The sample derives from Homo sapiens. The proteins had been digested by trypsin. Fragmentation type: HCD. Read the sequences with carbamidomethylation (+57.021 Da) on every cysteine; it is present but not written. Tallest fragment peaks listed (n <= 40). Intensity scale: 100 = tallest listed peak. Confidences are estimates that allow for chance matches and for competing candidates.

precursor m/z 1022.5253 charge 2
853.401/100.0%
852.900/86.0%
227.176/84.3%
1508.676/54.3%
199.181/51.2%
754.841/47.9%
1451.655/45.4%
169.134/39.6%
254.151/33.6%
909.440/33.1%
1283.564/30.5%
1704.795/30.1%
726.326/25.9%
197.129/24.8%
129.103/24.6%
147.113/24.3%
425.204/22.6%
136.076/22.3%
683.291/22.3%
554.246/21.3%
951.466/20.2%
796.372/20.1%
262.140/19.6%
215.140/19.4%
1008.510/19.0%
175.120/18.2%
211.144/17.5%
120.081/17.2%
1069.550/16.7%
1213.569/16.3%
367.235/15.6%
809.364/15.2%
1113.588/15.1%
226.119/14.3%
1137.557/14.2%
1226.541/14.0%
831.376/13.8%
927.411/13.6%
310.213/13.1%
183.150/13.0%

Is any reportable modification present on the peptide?
Yes. What should be reported: deamidation on Q16.

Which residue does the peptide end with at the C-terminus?
K = lysine.

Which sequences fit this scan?
LILPVGPAGGNQMLEQ[Deamidated]YDK (prob. 0.99)

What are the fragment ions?
y1-H2O at 129.10 | Y immonium at 136.08 | y1 at 147.11 | int PV-CO at 169.13 | int LP-CO at 183.15 | int PV at 197.13 | a2 at 199.18 | int LP at 211.14 | int GPA at 226.12 | b2 at 227.18 | int PVG at 254.15 | y2 at 262.14 | int LPV at 310.21 | int LPVG at 367.24 | y3 at 425.20 | y4 at 554.25 | y5 at 683.29 | y13++ at 726.33 | y14++ at 754.84 | y6 at 796.37 | y16++ at 852.90 | y16++ isotope at 853.40 | y17++ at 909.44 | y7 at 927.41 | y10 at 1226.54 | y11 at 1283.56 | y13 at 1451.66 | y14 at 1508.68 | y16 at 1704.80

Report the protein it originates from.
Protein-L-isoaspartate(D-aspartate) O-methyltransferase (PCMT1, P22061), residues 179 to 197.

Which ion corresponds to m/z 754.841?
It is y14++ at m/z 754.841: the last 14 residues (GPAGGNQMLEQYDK), charge 2+.